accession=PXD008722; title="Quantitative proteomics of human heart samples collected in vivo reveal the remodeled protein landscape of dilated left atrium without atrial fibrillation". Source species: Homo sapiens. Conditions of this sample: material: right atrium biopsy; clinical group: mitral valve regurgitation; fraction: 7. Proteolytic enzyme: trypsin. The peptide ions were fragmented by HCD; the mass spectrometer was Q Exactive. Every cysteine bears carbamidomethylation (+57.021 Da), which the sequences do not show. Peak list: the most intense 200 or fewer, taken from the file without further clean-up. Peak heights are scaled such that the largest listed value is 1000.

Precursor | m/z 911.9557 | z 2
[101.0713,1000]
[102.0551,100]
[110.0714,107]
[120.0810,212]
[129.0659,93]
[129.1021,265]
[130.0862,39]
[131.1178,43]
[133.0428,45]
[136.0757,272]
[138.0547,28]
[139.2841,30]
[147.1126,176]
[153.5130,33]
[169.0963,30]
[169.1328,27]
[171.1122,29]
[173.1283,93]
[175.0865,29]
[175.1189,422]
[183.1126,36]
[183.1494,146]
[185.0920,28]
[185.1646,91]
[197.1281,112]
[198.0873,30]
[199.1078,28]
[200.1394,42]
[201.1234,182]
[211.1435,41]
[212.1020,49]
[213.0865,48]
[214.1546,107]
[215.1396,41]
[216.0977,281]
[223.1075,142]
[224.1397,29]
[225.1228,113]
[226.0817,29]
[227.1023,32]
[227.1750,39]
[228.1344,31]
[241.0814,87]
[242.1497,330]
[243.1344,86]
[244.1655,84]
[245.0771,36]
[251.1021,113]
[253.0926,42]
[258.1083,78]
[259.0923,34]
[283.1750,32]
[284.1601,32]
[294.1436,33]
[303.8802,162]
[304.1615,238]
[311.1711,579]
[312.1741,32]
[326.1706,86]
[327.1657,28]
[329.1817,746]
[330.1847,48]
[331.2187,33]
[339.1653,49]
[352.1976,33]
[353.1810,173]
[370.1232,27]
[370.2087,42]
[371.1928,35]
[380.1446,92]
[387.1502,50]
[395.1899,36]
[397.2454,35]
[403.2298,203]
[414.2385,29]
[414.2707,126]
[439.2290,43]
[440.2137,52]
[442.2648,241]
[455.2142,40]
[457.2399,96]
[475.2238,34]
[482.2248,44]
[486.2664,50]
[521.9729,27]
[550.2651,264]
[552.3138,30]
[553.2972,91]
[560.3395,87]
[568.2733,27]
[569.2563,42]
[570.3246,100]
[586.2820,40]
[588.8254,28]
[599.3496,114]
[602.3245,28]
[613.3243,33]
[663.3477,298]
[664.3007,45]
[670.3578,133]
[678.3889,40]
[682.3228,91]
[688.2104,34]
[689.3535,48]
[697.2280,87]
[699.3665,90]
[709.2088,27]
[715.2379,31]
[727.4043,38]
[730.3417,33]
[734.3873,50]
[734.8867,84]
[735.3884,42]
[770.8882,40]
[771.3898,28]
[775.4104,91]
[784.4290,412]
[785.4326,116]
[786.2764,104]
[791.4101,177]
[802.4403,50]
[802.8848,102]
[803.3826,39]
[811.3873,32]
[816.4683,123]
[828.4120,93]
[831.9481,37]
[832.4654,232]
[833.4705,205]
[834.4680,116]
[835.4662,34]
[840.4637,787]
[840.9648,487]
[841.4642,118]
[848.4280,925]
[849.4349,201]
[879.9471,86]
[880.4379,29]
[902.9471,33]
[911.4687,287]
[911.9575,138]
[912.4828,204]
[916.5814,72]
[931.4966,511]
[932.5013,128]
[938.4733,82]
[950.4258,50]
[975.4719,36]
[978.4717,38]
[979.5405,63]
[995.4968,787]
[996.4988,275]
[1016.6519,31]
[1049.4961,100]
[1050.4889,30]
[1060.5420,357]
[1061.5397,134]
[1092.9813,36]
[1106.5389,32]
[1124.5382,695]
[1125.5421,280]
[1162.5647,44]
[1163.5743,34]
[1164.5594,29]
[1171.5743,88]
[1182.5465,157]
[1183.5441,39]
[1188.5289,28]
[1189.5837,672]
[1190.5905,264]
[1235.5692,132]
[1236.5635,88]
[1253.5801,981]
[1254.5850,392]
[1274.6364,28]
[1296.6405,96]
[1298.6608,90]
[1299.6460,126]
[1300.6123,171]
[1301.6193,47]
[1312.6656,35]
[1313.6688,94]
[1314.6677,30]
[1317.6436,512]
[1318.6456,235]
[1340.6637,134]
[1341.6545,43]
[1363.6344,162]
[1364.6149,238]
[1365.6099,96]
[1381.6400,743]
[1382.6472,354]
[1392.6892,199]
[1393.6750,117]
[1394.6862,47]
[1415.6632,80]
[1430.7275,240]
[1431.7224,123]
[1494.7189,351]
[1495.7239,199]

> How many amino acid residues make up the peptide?
Residue count: 15.

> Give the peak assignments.
175.1189 (y1 +R), 304.1615 (y2 +E), 403.2298 (y3 +V), 550.2651 (y4 +M[Oxidation]), 663.3477 (y5 +L), 791.4101 (y6 +Q), 848.4280 (y7 +G), 995.4968 (y8 +F), 1124.5382 (y9 +E), 1253.5801 (y10 +E), 1381.6400 (y11 +Q), 1494.7189 (y12 +L), 201.1234 (b2 +LS), 329.1817 (b3 +Q), 442.2648 (b4 +L), 570.3246 (b5 +Q), 699.3665 (b6 +E), 828.4120 (b7 +E), 975.4719 (b8 +F), 486.2664 (y4-CH4SO), 599.3496 (y5-CH4SO), 727.4043 (y6-CH4SO), 784.4290 (y7-CH4SO), 931.4966 (y8-CH4SO), 978.4717 (y8-NH3), 1060.5420 (y9-CH4SO), 1106.5389 (y9-H2O), 1189.5837 (y10-CH4SO), 1235.5692 (y10-H2O), 1317.6436 (y11-CH4SO), 1363.6344 (y11-H2O), 1364.6149 (y11-NH3), 682.3228 (y11-H2O++), 1430.7275 (y12-CH4SO), 802.8848 (y13-H2O++), 183.1126 (b2-H2O), 311.1711 (b3-H2O), 552.3138 (b5-H2O), 553.2972 (b5-NH3), 811.3873 (b7-NH3), 173.1283 (a2), 414.2707 (a4), 902.9471 (precursor-H2O++), 911.9575 (precursor++), 198.0873 (internal SQ-H2O), 214.1546 (internal QL-CO), 216.0977 (internal SQ), 241.0814 (internal EE-H2O), 242.1497 (internal QL), 258.1083 (internal QE), 259.0923 (internal EE), 353.1810 (internal LQE-H2O), 370.2087 (internal QLQ), 371.1928 (internal LQE), 387.1502 (internal QEE), 457.2399 (internal SQLQ), 101.0713 (Imm-Q), 102.0551 (Imm-E), 120.0810 (Imm-F), 312.1741 (b3-H2O 13C), 330.1847 (b3 13C), 785.4326 (y7-CH4SO 13C), 803.3826 (y13-H2O++ 13C), 849.4349 (y7 13C), 932.5013 (y8-CH4SO 13C), 996.4988 (y8 13C), 1061.5397 (y9-CH4SO 13C), 1125.5421 (y9 13C), 1190.5905 (y10-CH4SO 13C), 1236.5635 (y10-H2O 13C), 1254.5850 (y10 13C), 1318.6456 (y11-CH4SO 13C), 1365.6099 (y11-NH3 13C), 1382.6472 (y11 13C), 1431.7224 (y12-CH4SO 13C), 1495.7239 (y12 13C)

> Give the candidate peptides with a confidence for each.
LSQLQEEFGQLM[Oxidation]VER
Chance of being right: 0.99